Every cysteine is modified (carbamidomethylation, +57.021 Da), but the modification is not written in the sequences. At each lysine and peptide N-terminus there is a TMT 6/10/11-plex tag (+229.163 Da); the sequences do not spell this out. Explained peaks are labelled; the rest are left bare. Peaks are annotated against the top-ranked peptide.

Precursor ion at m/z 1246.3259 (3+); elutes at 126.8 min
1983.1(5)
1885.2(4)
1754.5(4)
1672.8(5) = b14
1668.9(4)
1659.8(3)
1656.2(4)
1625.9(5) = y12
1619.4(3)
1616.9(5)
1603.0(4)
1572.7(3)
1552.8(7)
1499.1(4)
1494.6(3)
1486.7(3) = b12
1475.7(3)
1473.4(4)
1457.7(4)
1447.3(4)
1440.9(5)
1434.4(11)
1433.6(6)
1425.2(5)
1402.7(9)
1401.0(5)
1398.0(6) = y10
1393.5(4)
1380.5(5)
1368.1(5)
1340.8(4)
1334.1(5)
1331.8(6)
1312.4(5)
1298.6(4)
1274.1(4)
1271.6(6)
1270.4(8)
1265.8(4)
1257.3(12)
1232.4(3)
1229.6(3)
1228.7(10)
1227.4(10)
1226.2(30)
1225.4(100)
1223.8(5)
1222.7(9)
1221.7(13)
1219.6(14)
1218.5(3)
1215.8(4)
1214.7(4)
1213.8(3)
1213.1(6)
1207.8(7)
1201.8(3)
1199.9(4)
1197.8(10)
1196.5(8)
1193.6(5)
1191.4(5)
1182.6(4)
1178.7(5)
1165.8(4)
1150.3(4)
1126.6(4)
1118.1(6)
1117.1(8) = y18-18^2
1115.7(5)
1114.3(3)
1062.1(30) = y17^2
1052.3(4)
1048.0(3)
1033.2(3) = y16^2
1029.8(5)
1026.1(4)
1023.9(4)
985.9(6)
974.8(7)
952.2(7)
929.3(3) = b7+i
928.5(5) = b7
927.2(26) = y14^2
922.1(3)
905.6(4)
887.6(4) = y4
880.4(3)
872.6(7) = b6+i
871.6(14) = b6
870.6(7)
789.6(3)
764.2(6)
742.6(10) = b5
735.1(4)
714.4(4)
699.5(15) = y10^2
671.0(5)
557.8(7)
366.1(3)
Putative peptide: GDINIEGPSM(ox)NIEGPDLNVEGPEGGLKGPK
Posterior probability: 0.99
Mods: oxidation on M10
Elemental formula: C153[13C]12H269N38[15N]3O54S
Calculated monoisotopic mass: 3735.9598 Da
Precursor mass error: -1.0 ppm
Explained intensity: 20%
From protein: Neuroblast differentiation-associated protein AHNAK (AHNAK, Q09666)
Position in protein: 3501-3530
Taxon: Homo sapiens
Observed mass: 3735.956 Da

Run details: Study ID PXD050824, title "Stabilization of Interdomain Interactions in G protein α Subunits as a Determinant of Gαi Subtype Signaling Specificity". The sample analysed here came from Homo sapiens. The proteins underwent trypsin digestion. The measurements used Orbitrap Fusion as the mass spectrometer and CID for fragmentation. MS2 resolution: low (0.5 m/z tolerance).